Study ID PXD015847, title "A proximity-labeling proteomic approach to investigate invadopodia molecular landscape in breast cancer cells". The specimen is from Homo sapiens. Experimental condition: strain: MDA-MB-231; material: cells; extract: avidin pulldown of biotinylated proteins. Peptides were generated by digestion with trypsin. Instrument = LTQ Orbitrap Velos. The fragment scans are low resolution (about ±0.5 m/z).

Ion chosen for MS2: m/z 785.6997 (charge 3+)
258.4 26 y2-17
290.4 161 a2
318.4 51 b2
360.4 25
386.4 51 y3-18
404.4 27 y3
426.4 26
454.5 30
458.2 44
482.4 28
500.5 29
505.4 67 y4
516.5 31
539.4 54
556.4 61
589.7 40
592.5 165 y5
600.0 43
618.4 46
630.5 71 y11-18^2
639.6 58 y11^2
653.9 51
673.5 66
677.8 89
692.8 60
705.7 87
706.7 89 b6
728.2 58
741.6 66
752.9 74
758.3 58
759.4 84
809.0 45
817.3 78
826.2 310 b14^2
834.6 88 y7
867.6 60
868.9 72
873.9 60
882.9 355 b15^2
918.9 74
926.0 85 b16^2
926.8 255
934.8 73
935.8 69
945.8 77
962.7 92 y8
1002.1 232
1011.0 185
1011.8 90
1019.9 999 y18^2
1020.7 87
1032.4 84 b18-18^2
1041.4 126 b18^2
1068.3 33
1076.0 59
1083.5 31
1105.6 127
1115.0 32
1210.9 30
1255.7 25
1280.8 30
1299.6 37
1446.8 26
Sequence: [+57.0215]-FLGSDEEDKDSLQELSTEQK
Reliability: about even, 50%
Alternatives: FLGSDE[+57.0215]EDKDSLQELSTEQK [less likely, 5%]
The peaks do not settle the modification site.
Neutral mass: 2354.077 Da